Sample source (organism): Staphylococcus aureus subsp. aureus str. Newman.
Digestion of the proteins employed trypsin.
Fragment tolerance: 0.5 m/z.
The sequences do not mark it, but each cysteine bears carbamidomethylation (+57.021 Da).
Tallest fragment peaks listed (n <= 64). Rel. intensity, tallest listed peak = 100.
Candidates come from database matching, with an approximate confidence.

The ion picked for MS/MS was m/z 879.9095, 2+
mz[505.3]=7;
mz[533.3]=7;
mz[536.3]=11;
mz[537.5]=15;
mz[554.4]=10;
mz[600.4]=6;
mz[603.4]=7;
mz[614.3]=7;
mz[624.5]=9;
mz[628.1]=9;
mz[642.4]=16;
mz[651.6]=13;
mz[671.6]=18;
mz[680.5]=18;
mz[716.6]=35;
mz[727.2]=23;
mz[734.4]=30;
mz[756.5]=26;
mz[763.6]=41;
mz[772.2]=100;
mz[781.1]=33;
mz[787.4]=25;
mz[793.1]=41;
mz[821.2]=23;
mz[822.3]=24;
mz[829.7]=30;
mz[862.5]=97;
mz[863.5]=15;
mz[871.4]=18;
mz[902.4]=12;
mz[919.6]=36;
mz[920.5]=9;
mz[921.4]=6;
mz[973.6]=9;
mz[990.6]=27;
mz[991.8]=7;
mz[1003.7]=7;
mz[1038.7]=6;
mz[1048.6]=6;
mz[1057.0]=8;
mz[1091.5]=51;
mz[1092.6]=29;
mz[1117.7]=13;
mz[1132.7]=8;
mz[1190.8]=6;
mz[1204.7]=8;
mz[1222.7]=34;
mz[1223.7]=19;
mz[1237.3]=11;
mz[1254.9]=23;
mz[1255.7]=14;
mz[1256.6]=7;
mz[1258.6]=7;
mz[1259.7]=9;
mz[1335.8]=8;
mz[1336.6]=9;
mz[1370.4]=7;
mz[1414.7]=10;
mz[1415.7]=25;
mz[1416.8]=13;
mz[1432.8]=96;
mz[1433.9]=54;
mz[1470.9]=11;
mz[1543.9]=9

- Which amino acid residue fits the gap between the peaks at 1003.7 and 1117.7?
  Gap of 114.0 observed, consistent with residue mass 114.0 for asparagine (N).

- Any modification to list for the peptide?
  No modifications to list.

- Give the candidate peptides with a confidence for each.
    TPQPIMTAYNHSENGV | 0.99

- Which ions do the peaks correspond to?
  y5 at 505.3, b5 at 537.5, y6-H2O at 624.5, b11(2+) at 628.1, y6 at 642.4, b12(2+) at 671.6, y7 at 756.5, y14-H2O(2+) at 772.2, y14(2+) at 781.1, b14(2+) at 793.1, y15(2+) at 829.7, precursor-H2O(2+) at 871.4, y8 at 919.6, y8 M+1 at 920.5, y9-NH3 at 973.6, y9 at 990.6, y9 M+1 at 991.8, b9 at 1003.7, y10 at 1091.5, y10 M+1 at 1092.6, b10 at 1117.7, y11-H2O at 1204.7, y11 at 1222.7, y11 M+1 at 1223.7, b11 at 1254.9, b11 M+1 at 1255.7, y12 at 1335.8, y13-H2O at 1414.7, y13-NH3 at 1415.7, y13-NH3 M+1 at 1416.8, y13 at 1432.8, y13 M+1 at 1433.9, b13 at 1470.9, y14-NH3 at 1543.9

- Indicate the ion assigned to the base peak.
  Identity of m/z 772.2: y14-H2O(2+) - the last 14 residues (QPIMTAYNHSENGV), charge 2+ after loss of water.

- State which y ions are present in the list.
  y5, y6, y7, y8, y9, y10, y11, y12, y13, y14 and y15.

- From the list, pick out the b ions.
  b5, b9, b10, b11, b12, b13 and b14.